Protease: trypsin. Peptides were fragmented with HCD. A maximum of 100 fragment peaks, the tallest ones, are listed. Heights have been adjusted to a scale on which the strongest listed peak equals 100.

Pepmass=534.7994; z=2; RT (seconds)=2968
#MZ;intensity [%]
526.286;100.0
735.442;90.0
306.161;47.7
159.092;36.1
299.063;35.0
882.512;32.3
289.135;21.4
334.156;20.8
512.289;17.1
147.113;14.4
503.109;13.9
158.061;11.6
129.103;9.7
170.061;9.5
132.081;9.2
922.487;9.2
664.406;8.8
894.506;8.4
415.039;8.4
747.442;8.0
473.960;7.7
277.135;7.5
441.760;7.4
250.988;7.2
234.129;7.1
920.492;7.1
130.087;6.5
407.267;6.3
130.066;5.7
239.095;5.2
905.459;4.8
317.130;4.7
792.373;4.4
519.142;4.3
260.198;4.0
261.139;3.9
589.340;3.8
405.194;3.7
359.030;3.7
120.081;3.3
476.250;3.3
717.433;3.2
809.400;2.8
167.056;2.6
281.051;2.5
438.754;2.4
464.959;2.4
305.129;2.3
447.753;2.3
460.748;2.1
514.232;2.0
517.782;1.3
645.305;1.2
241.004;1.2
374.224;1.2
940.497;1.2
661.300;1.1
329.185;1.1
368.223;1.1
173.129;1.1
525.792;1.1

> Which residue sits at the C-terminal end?
That is lysine (K).

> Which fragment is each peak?
147.113: y1+ +K, 260.198: y2+ +L, 407.267: y3+ +F, 664.406: y5+ +EK, 735.442: y6+ +A, 368.223: y6++, 882.512: y7+ +F, 441.760: y7++, 334.156: b2+ +WF, 405.194: b3+ +A, 809.400: b6+ +EKF, 922.487: b7+ +L, 129.103: y1-H2O+, 130.087: y1-NH3+, 717.433: y6-H2O+, 645.305: b5-NH3+, 792.373: b6-NH3+, 905.459: b7-NH3+, 306.161: a2+, 525.792: prec-H2O++, 526.286: prec-NH3++, 329.185: internal AEK, 476.250: internal FAEK, 120.081: imm(F), 159.092: imm(W)

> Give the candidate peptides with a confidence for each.
WFAEKFLK (confidence 99%)

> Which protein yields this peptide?
TP53-regulated inhibitor of apoptosis 1 (TRIAP1, O43715), residues 22 to 29.

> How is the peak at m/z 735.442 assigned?
The peak at m/z 735.442 is the ion y6+, which here means the last 6 residues (AEKFLK), charge 1+.

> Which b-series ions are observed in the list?
b2, b3, b6 and b7.